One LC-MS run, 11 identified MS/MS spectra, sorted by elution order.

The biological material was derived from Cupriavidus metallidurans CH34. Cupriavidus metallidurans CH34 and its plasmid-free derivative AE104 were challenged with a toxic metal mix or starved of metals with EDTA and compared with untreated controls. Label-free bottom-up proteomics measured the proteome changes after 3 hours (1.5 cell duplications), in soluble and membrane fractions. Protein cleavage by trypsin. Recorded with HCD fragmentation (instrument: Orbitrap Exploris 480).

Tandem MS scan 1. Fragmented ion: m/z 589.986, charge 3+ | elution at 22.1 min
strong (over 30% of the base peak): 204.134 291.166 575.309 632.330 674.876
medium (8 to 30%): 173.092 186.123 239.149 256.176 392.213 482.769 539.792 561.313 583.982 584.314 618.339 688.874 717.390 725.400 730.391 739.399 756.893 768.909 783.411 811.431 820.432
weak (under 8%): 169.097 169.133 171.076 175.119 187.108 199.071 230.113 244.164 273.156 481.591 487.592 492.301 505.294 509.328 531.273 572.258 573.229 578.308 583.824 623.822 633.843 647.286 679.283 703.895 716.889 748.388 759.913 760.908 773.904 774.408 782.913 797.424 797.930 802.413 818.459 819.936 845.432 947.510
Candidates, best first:
* VRPRPAGTENANLTSGK (99%)
Peaks accounted for: y2 204.13 | y3 291.17 | y4 392.21 | y5 505.29 | y15++ 756.89 | b2 256.18 | b4 509.33 | b9++ 482.77 | b10++ 539.79 | b11++ 575.31 | b12++ 632.33 | b13++ 688.87 | b14++ 739.40 | b15++ 782.91 | y2-H2O 186.12 | y2-NH3 187.11 | y3-H2O 273.16 | b2-NH3 239.15 | b4-NH3 492.30 | b8-NH3 818.46 | b9-NH3 947.51 | b10-NH3++ 531.27 | b12-NH3++ 623.82 | b14-H2O++ 730.39 | b15-H2O++ 773.90 | b16-H2O++ 802.41 | parent-H2O+++ 583.98 | parent-NH3+++ 584.31 | int. PA 169.10 | int. AGT 230.11 | b15-H2O++ isotope 774.41 | b15++ isotope 783.41

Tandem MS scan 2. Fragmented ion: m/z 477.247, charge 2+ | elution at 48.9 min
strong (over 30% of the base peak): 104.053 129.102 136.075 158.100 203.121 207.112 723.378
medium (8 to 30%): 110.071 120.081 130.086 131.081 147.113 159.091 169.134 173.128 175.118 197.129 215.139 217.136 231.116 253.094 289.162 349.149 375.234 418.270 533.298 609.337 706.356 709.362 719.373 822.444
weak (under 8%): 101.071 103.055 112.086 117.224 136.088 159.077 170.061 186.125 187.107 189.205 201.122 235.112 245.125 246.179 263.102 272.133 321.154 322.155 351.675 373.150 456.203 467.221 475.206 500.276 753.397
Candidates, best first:
* MVNSFISR (98%)
Peaks accounted for: y1 175.12 | y3 375.23 | y5 609.34 | y6 723.38 | y7 822.44 | b2 231.12 | y2-NH3 245.13 | y6-NH3 706.36 | a2 203.12 | int. NSF 349.15 | Imm-M 104.05 | Imm-R-NH3 112.09 | Imm-F 120.08

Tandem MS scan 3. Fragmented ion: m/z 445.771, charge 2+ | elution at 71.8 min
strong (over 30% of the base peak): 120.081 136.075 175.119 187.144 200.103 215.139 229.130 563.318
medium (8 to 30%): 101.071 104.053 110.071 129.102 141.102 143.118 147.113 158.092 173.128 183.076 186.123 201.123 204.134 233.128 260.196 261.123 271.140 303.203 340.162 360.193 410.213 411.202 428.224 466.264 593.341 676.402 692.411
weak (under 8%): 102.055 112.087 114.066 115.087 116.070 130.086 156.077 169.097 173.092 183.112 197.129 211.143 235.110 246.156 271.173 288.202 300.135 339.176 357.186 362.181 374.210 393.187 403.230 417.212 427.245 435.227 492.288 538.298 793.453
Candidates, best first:
* TLIPYVGK (99%)
Peaks accounted for: y1 147.11 | y2 204.13 | y3 303.20 | y4 466.26 | y5 563.32 | y6 676.40 | b2 215.14 | y1-H2O 129.10 | y1-NH3 130.09 | y2-H2O 186.12 | b2-H2O 197.13 | a2 187.14 | int. PYV 360.19 | int. IPY 374.21 | int. PYVG 417.21 | Imm-Y 136.08

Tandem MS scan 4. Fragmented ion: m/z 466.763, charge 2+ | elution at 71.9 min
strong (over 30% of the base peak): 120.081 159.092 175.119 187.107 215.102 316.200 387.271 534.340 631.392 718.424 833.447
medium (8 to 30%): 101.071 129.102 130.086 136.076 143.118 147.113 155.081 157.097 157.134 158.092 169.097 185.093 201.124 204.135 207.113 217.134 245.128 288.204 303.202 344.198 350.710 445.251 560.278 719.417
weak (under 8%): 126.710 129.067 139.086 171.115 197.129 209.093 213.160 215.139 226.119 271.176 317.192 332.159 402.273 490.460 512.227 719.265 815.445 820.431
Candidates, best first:
* VDSPFVLR (99%)
Peaks accounted for: y1 175.12 | y2 288.20 | y3 387.27 | y4 534.34 | y5 631.39 | y5++ 316.20 | y6 718.42 | y7 833.45 | b2 215.10 | y1-NH3 158.09 | y2-NH3 271.18 | y6-H2O++ 350.71 | y7-H2O 815.45 | a2 187.11 | int. SP-CO 157.10 | int. SP 185.09 | int. VL 213.16 | int. PF-CO 217.13 | int. PF 245.13 | int. SPF 332.16 | int. PFV 344.20 | Imm-F 120.08

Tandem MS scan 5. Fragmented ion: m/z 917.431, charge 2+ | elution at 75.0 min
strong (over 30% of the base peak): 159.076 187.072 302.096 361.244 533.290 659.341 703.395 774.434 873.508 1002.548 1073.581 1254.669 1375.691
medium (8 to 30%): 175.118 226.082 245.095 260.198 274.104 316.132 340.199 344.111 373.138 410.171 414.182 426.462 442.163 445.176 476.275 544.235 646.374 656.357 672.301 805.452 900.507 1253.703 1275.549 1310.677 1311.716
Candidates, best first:
* GEDASGPM[Oxidation]AEVAGIGDTLK (99%)
Peaks accounted for: y2 260.20 | y3 361.24 | y4 476.28 | y5 533.29 | y6 646.37 | y7 703.40 | y8 774.43 | y9 873.51 | y10 1002.55 | y11 1073.58 | y13++ 659.34 | b2 187.07 | b3 302.10 | b4 373.14 | b5-H2O 442.16 | a2 159.08 | a3 274.10 | int. PM[Oxidation] 245.10 | int. PM[Oxidation]A 316.13 | int. PM[Oxidation]AE 445.18

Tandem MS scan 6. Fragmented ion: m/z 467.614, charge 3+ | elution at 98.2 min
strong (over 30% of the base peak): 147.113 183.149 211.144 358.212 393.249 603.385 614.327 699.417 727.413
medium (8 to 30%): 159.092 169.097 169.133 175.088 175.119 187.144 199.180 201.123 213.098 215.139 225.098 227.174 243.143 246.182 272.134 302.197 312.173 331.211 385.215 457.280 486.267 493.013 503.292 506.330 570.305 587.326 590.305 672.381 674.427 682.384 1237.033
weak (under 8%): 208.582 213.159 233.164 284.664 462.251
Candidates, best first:
* DRLTQLAPIFVK (99%)
Peaks accounted for: y1 147.11 | y2 246.18 | y3 393.25 | y4 506.33 | y5 603.39 | y5++ 302.20 | y6 674.43 | b2 272.13 | b3 385.22 | b4 486.27 | b5 614.33 | b6 727.41 | a6 699.42 | int. AP 169.10 | int. PI-CO 183.15 | int. LT-CO 187.14 | int. PI 211.14 | int. LT 215.14 | int. PIF 358.21 | int. PIFV 457.28

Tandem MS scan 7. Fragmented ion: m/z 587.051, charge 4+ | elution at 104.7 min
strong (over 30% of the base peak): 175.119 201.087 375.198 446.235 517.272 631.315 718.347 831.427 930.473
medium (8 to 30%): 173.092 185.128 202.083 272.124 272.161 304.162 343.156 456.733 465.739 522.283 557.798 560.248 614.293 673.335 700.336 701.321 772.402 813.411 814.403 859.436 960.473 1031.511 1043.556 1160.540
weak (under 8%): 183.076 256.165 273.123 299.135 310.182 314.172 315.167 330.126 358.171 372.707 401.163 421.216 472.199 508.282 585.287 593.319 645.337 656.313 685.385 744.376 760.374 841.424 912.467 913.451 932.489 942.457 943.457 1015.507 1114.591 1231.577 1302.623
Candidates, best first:
* MNKGELVSAIAAEAELSNAAAER (99%)
Peaks accounted for: y1 175.12 | y2 304.16 | y3 375.20 | y4 446.24 | y5 517.27 | y6 631.32 | y7 718.35 | y8 831.43 | y9 960.47 | y10 1031.51 | y13 1302.62 | b5 560.25 | b6 673.34 | b7 772.40 | b8 859.44 | b9 930.47 | b9++ 465.74 | b10 1043.56 | b10++ 522.28 | b11 1114.59 | b11++ 557.80 | b12++ 593.32 | y3-NH3 358.17 | y6-NH3 614.29 | y7-H2O 700.34 | y7-NH3 701.32 | y8-NH3 814.40 | y9-H2O 942.46 | y9-NH3 943.46 | b6-NH3 656.31 | b8-H2O 841.42 | b8-H2O++ 421.22 | b9-H2O 912.47 | b9-NH3 913.45 | b9-H2O++ 456.73 | a6 645.34 | int. AE-CO 173.09 | int. AE-H2O 183.08 | int. AI 185.13 | int. AE 201.09 | int. SN 202.08 | int. AIA 256.17 | int. AAE 272.12 | int. SAI 272.16 | int. AEL 314.17 | int. KGE 315.17 | int. AEAE 401.16

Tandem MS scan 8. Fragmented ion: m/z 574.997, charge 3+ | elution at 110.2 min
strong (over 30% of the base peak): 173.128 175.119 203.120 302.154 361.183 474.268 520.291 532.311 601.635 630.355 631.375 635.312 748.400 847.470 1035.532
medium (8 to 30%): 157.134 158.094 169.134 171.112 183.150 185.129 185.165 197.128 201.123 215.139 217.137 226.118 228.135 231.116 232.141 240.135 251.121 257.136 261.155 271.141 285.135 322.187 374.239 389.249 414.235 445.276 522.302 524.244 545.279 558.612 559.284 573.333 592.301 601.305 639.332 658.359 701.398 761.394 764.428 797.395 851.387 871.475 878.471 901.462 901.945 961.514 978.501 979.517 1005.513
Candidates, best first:
* TVLAHLENTIVSALNK (99%)
Peaks accounted for: y2 261.16 | y3 374.24 | y4 445.28 | y5 532.31 | y6 631.38 | b2 201.12 | b5 522.30 | b7 764.43 | b8 878.47 | b9 979.52 | b9-H2O 961.51 | a2 173.13 | int. LAH 322.19
Apparently also in the isolation window: LGMVLDMTLR/2 at m/z 574.81, with b2 171.11 | y1 175.12 | b3 302.15 | y3 389.25 | y4 520.29 | y5 635.31 | y6 748.40 | y7 847.47 | y9 1035.53

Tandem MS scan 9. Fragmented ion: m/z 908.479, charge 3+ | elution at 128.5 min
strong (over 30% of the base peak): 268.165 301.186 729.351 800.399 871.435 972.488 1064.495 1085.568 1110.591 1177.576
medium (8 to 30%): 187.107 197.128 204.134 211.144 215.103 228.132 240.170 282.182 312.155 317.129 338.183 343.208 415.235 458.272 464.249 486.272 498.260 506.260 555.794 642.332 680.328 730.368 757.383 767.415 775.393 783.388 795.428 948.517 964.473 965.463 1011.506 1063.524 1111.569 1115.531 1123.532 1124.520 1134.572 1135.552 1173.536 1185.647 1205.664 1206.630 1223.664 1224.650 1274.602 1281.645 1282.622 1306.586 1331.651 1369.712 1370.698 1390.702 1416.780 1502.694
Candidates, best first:
* AGVKPDQVSEVIMGQVLTAASGQNPAR (99%)
Peaks accounted for: y3 343.21 | y6 642.33 | y7 729.35 | y8 800.40 | y9 871.44 | y10 972.49 | y11 1085.57 | y14 1369.71 | b3 228.13 | b8 795.43 | b10 1011.51 | b10++ 506.26 | b11 1110.59 | b11++ 555.79 | b12 1223.66 | y8-NH3 783.39 | b12-H2O 1205.66 | b12-NH3 1206.63 | int. MGQ 317.13
Apparently also in the isolation window: VDTEKFETNIPGIFAVGDINTYPGK/3 at m/z 909.13, with y2 204.13 | b2 215.10 | y3 301.19 | y4 464.25 | y9 964.47 | y11 1134.57 | b10 1177.58 | y12 1281.65 | b12 1331.65

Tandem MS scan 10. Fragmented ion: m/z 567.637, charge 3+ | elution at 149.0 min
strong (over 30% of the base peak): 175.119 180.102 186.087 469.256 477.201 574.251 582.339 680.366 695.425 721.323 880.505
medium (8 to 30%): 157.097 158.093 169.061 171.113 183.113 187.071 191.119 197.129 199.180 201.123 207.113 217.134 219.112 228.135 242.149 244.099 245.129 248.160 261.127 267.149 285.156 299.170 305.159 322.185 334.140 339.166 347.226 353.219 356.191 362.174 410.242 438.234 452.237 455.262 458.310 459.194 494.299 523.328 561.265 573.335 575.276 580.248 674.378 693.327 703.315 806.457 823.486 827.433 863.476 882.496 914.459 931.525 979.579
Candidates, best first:
* IM[Oxidation]TDPFVGQLIFFR at M+1 (90%)
Peaks accounted for: y1 175.12 | y2 322.19 | y3 469.26 | y4 582.34 | y5 695.43 | y6 823.49 | y7 880.51 | y8 979.58 | b2 261.13 | b3 362.17 | b4 477.20 | b5 574.25 | b6 721.32 | y1-NH3 158.09 | y2-NH3 305.16 | y6-NH3 806.46 | y7-NH3 863.48 | b2-CH4SO 197.13 | b4-H2O 459.19 | b6-H2O 703.32 | a6 693.33 | int. VG 157.10 | int. GQ 186.09 | int. PF-CO 217.13 | int. QL 242.15 | int. PF 245.13 | int. VGQ 285.16 | int. GQL 299.17

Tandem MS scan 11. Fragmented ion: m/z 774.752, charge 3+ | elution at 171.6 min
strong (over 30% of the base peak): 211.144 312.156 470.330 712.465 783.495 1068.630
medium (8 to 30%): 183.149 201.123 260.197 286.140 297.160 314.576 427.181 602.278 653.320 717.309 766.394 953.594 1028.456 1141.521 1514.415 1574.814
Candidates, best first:
* SEGNTLDPVDLIDGIALEPLLK (90%)
Peaks accounted for: y2 260.20 | y4 470.33 | y6 712.47 | y7 783.50 | y9 953.59 | y10 1068.63 | b6 602.28 | b7 717.31 | b10 1028.46 | b11 1141.52 | int. PL-CO 183.15 | int. PL 211.14 | int. IDG 286.14 | int. DPV 312.16 | int. DPVD 427.18